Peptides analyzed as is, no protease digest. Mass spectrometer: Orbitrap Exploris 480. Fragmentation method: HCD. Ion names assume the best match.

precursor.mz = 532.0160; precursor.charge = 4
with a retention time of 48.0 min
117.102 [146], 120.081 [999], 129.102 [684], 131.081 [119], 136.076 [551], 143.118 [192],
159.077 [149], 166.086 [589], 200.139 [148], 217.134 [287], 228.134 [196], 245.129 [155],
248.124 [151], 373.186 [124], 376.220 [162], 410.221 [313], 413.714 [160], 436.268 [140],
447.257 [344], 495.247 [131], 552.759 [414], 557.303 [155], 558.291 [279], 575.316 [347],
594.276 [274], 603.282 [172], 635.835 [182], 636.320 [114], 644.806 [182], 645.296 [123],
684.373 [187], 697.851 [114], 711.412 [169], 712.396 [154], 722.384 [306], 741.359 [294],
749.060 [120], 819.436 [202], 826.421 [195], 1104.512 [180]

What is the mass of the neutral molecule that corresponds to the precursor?
2124.035 Da; that is (m/z − 1.00728) times 4.

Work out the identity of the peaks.
m/z 248.12: y2 +TQ
m/z 376.22: y3 +K
m/z 447.26: y4 +A
m/z 575.32: y5 +Q
m/z 722.38: y6 +F
m/z 819.44: y7 +P
m/z 410.22: y7++
m/z 436.27: b4
m/z 826.42: b7 +FQD
m/z 413.71: b7++
m/z 495.25: b8++ +Y
m/z 1104.51: b9 +D
m/z 552.76: b9++
m/z 603.28: b10++ +T
m/z 557.30: y5-H2O
m/z 558.29: y5-NH3
m/z 594.28: b10-H2O++
m/z 644.81: b11-H2O++
m/z 645.30: b11-NH3++
m/z 200.14: internal AK
m/z 217.13: internal PF-CO
m/z 245.13: internal PF
m/z 373.19: internal PFQ
m/z 120.08: imm F
m/z 136.08: imm Y

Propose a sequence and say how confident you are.
KGIHFQDYDTTPFQAKTQ
Confidence: secure

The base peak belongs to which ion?
You are looking at imm F at m/z 120.081, which corresponds to the immonium ion of phenylalanine.

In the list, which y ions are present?
y2, y3, y4, y5, y6 and y7.